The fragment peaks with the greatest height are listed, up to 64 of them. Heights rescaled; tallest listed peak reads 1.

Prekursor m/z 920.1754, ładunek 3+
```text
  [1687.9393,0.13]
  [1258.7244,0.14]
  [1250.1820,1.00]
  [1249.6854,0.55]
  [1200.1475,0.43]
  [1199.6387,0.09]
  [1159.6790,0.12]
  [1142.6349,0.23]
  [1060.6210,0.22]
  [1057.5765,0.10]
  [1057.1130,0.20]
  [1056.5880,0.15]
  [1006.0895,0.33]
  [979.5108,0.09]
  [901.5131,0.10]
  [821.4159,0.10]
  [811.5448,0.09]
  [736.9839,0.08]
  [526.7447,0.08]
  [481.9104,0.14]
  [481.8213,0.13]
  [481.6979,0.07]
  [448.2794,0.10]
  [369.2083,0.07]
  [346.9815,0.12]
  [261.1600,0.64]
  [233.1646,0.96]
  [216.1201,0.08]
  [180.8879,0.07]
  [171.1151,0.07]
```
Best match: FIVDGDTPLIEN(deam)GKVVSVIAELLSTK, fairly high
PTMs: deamidation on N12
Theoretical neutral mass: 2757.5052 Da
Error: -0.3 ppm
Share of listed intensity explained: 73%
Bond coverage: 9 of 25
Precursor neutral mass: 2757.504 Da
Stretches of unproven order: F1-I2, G5-D6, P8-I10, E11-V15, S17-L22, L23-K26
Fragment matches: 233.1646 (a2); 261.1600 (b2); 448.2794 (y4); 1006.0895 (y19++); 1056.5880 (y20++); 1060.6210 (y10); 1142.6349 (y22++); 1159.6790 (y11); 1200.1475 (y23++); 1249.6854 (y24++); 1250.1820 (y24++ isotope); 1687.9393 (y16)

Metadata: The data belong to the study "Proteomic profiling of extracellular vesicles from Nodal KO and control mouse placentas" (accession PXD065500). The analysed material came from Mus musculus. Digested with trypsin. Run on Orbitrap Fusion.